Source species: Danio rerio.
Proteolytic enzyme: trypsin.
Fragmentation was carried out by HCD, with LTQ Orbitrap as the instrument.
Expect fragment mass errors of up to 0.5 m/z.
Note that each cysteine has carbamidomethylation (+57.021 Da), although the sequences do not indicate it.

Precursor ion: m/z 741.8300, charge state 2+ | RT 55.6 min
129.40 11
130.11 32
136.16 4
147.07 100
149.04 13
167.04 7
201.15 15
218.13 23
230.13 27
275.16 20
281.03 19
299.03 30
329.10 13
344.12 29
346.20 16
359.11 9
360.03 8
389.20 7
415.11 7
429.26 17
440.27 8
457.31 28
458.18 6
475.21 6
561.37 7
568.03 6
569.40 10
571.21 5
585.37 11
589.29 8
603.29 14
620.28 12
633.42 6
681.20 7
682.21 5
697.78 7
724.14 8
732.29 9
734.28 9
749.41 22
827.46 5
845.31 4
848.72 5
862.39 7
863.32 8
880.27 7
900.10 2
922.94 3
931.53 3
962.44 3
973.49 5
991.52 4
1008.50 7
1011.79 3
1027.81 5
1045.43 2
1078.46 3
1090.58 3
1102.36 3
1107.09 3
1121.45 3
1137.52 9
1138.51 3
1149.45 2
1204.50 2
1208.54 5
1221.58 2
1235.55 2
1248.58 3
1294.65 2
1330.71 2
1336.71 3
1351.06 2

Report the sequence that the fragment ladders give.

The uncharged mass of the precursor at m/z 741.8300 (2+) is 1481.645 Da.

From the C-terminus, the y series, with water plus one proton (19.018) as its origin:
y1 147.07: +128.05 = K/Q
y2 218.13: +71.06 = A
y3 275.16: +57.03 = G
y4 346.20: +71.04 = A
y5 475.21: +129.01 = E
y7 734.28: +259.07 = a gap (could be C(+57.02) + V, or K/Q + M, in either order)
Subtracting the last y ion from MH+: 748.37 = a gap (residues unknown)

The b series is read from the N-terminus and starts from a proton (1.007):
b2 230.13: +229.12 = a gap (could be D + N, or K/Q + T, in either order)
b3 344.12: +113.99 = N
b4 457.31: +113.19 = L/I
b5 620.28: +162.97 = Y
b6 749.41: +129.13 = E
b7 880.27: +130.86 = M
b9 1137.52: +257.25 = a gap (could be A + W, or C(+57.02) + P, or E + K/Q, or R + T, in either order)
b10 1208.54: +71.02 = A
b 1336.71: +128.17 = a gap (could be K/Q, or A + G, in either order)
MH+ less water exceeds the last b ion by 127.93, corresponding to K/Q

Across the two ladders, b 880.27 to the complement of y 475.21: 128.18 = K/Q

What the steps support is <gap 229.12>NLYEM(K/Q)EAGA(K/Q); they leave the rest open. L = Leu or Ile.

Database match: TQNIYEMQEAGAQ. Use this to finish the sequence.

Gap 229.12 -> TQ (229.106)
Whole peptide: calculated 1481.646 Da, measured 1481.645.

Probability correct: 0.99
Peaks accounted for: y1-NH3 130.11 | imm(Y) 136.16 | y1 147.07 | y2-NH3 201.15 | y2 218.13 | b2 230.13 | y3 275.16 | y4-NH3 329.10 | b3 344.12 | y4 346.20 | a4 429.26 | b4-NH3 440.27 | b4 457.31 | y5 475.21 | y6-H2O 585.37 | y6 or b5-NH3 603.29 | b5 620.28 | b6-NH3 732.29 | y7 734.28 | b6 749.41 | y8-H2O 845.31 | b7-H2O 862.39 | b7 880.27 | b8-NH3 991.52 | y10-H2O 1121.45 | b9 1137.52 | b9 isotope 1138.51 | b10 1208.54 | y11-H2O 1235.55 | b11-NH3 1248.58 | b12 1336.71